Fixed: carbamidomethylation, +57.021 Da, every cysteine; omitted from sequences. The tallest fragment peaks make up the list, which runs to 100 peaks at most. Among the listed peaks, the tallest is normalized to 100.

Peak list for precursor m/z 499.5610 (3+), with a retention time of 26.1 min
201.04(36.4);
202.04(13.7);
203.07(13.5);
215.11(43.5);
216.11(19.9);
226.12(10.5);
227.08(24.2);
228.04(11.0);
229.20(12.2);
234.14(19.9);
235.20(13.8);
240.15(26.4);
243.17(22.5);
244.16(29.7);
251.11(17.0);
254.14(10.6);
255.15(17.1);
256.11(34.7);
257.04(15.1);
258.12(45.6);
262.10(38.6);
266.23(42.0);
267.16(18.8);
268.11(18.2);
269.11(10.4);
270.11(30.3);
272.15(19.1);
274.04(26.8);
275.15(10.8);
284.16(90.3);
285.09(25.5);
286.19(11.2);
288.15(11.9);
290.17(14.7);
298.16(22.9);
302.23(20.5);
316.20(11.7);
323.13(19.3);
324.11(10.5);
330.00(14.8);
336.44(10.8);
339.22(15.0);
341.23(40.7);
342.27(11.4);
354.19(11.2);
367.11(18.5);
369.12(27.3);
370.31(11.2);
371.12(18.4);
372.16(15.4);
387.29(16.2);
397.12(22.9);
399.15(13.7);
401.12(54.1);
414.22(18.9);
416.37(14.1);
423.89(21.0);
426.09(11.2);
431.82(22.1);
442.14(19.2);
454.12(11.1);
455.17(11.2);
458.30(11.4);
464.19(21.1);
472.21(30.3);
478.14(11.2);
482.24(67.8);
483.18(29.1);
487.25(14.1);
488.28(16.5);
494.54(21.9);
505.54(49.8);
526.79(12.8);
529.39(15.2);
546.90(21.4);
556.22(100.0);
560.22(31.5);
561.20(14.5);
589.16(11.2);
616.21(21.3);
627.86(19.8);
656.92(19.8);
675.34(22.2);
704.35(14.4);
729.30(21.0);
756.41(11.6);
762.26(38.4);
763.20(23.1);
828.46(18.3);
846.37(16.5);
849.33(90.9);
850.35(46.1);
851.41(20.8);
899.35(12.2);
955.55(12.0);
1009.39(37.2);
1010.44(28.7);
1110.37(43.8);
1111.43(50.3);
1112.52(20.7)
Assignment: ADSITCSSDYLHK 99%
Modified residues: only the fixed ones; Molecular formula: C62H97N17O24S; Share of listed intensity explained: 29%; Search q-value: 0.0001; Source protein: Putative teichuronic acid biosynthesis glycosyltransferase TuaH (tuaH, O32267); Position in protein: 167-179; Organism: Bacillus subtilis; Observed mass: 1495.661 Da
Fragment matches:
556.22 → y9^2
849.33 → y7
284.16 → y2
505.54 → y8^2
850.35 → y7 M+1
1110.37 → y9
762.26 → y6
1009.39 → y8
560.22 → y4
1010.44 → y8 M+1
369.12 → b4-H2O
274.04 → b3
763.20 → y6 M+1
397.12 → y3
675.34 → y5
561.20 → y4 M+1

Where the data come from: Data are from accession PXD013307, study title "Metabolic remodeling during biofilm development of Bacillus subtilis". Derived from Bacillus subtilis subsp. subtilis NCIB 3610 = ATCC 6051 = DSM 10. Sample details: strain: NCIB 3610; material: pellicle biofilm cells; time: 32 h. Proteins were proteolysed with trypsin. The spectra were recorded with HCD fragmentation. Fragment tolerance: 0.5 m/z.